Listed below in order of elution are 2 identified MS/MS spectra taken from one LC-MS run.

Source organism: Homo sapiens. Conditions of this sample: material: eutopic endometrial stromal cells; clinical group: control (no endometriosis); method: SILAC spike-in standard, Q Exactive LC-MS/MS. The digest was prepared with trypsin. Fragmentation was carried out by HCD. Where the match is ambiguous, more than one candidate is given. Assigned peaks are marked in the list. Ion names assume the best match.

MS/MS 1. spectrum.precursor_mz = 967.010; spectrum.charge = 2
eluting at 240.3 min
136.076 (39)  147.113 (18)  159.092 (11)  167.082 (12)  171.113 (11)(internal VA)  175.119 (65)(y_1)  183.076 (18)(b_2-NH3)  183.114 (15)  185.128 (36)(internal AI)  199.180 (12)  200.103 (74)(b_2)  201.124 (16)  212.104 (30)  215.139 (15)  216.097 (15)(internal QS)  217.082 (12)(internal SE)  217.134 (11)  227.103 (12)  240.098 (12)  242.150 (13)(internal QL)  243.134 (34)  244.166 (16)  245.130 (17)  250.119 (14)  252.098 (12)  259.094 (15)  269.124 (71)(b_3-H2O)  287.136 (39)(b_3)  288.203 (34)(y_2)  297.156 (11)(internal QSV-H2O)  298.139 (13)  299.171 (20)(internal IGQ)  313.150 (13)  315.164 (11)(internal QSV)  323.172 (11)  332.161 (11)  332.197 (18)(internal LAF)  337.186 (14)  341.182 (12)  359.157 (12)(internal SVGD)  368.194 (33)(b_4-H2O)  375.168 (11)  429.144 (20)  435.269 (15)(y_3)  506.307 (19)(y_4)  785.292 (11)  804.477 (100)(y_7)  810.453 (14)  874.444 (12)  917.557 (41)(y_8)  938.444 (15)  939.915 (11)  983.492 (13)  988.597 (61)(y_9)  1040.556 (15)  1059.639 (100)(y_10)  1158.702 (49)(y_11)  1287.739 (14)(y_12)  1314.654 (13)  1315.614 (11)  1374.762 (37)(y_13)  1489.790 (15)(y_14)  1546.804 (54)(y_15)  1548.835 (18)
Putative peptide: AQSVGDSEVAAIGQLAFLR with an M+1 precursor
ID confidence: 0.90
Calculated monoisotopic mass: 1931.0112 Da | Explained intensity: 65% | Protein match: F-box/LRR-repeat protein 18 (FBXL18, Q96ME1)

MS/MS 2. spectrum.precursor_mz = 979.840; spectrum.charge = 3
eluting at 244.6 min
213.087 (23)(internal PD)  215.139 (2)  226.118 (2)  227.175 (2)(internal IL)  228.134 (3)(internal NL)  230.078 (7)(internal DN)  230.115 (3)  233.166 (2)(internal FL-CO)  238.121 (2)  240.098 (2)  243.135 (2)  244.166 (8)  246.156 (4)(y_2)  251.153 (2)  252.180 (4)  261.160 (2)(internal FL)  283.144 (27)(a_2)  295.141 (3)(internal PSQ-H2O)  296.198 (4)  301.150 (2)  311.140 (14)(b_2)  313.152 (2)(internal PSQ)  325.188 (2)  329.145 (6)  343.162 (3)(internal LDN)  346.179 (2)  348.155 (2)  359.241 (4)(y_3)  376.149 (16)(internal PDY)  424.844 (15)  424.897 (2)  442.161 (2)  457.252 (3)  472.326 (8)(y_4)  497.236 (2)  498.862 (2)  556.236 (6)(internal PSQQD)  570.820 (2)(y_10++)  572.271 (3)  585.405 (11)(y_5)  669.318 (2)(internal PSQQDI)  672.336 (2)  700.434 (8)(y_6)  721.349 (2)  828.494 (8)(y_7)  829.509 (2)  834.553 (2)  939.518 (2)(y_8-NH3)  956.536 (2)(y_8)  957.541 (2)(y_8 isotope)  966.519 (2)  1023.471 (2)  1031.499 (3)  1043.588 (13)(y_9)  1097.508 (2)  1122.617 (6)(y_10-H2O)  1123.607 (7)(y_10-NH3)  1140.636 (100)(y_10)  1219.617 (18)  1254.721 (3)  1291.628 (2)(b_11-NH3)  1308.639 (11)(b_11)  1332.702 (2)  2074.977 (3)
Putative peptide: YFLDNLDKLGEPDYIPSQQDILLAR with an M+1 precursor
ID confidence: 0.90
Calculated monoisotopic mass: 2935.4967 Da | Explained intensity: 72% | Protein match: Guanine nucleotide-binding protein subunit alpha-13 (GNA13, Q14344)